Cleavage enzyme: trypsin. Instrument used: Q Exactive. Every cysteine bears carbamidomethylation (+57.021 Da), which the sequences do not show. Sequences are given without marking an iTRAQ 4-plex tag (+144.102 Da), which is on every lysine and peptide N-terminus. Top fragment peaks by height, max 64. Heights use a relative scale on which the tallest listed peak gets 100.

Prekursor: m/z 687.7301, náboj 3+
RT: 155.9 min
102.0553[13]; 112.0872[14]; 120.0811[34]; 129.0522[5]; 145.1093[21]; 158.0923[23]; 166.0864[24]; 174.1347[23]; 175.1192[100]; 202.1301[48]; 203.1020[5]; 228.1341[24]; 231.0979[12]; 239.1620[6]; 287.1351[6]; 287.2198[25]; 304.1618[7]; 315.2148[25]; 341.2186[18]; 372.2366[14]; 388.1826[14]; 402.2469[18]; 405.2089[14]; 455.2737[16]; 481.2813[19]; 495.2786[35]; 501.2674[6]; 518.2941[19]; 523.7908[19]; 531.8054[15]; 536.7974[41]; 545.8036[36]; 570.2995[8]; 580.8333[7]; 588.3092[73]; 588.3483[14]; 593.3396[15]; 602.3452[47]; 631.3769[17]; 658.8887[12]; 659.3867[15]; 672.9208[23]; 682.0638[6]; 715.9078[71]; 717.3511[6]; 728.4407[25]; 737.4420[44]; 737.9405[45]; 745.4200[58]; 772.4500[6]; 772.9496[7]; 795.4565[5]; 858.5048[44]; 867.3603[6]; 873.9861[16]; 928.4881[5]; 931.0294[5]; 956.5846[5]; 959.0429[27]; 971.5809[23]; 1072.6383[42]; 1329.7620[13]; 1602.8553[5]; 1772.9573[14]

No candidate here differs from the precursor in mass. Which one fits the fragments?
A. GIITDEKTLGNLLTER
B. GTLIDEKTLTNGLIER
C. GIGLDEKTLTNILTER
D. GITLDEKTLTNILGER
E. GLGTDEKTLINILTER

Candidate E, GLGTDEKTLINILTER.

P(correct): 99%
Peak assignments:
y(1)	175.1192
b(5)	588.3092
b(11)^2	715.9078
y(6)	745.4200
b(1)	202.1301
b(9)^2	602.3452
y(11)^2 M+1	737.9405
y(11)^2	737.4420
y(7)	858.5048
y(9)	1072.6383
b(8)-H2O^2	536.7974
b(8)^2	545.8036
b(7)^2	495.2786
b(2)	315.2148
a(2)	287.2198
y(11)-H2O^2	728.4407
int. IN	228.1341
y(10)^2	672.9208
y(8)	971.5809
y(1)-NH3	158.0923
a(1)	174.1347
tag ion	145.1093
y(4)	518.2941
int. LIN	341.2186
int. EK	402.2469
y(5)	631.3769
y(14)^2	873.9861
b(4)-H2O	455.2737
b(10)^2 M+1	659.3867
b(9)-H2O^2	593.3396
b(3)	372.2366
y(3)	405.2089
y(3)-NH3	388.1826
imm R-NH3	112.0872
imm E	102.0553
b(10)^2	658.8887
int. TE	231.0979
b(5)-H2O	570.2995
y(2)	304.1618
b(12)^2 M+1	772.9496
b(6)	717.3511
b(12)^2	772.4500
y(4)-NH3	501.2674
y(2)-NH3	287.1351
int. TE-CO	203.1020